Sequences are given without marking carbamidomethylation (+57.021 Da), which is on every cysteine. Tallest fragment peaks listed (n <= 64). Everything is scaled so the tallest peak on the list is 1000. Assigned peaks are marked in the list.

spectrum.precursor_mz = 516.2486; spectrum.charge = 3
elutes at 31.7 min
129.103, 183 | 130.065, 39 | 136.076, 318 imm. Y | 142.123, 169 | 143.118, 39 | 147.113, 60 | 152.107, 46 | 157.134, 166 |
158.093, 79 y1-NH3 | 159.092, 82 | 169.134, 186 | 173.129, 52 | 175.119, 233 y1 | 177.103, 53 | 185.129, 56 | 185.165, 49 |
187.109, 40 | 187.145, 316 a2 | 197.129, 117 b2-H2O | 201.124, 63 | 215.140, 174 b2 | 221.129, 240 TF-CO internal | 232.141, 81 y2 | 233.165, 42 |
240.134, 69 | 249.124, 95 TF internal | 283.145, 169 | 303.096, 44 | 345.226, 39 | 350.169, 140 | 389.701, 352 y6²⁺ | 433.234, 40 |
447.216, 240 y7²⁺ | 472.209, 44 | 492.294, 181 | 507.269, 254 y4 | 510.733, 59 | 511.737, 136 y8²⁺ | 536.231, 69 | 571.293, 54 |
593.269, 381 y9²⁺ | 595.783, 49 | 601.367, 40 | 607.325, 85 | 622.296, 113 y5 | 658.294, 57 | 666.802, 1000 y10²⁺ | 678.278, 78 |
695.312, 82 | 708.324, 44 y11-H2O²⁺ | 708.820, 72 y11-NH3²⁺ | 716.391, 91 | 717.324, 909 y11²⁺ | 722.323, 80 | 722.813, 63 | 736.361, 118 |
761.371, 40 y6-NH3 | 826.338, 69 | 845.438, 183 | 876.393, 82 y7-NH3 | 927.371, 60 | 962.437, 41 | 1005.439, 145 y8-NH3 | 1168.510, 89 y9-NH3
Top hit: ITFYEDRDFQGR
Confidence: 99%
PTMs: none | Intensity explained: 62% | Bonds covered: 10 of 11 | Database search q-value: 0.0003 | Protein match: Gamma-crystallin A (CRYGA, P11844) | Location: 4-15 | Taxon: Homo sapiens | Observed mass: 1545.724 Da | Order not fixed by the main ion series: F9-Q10

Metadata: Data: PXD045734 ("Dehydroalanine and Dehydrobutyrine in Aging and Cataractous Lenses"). Organism(s): Homo sapiens. Sample details: material: lens fiber cells; extract: urea-soluble fraction. The digestion used trypsin. Instrument: Q Exactive, HCD.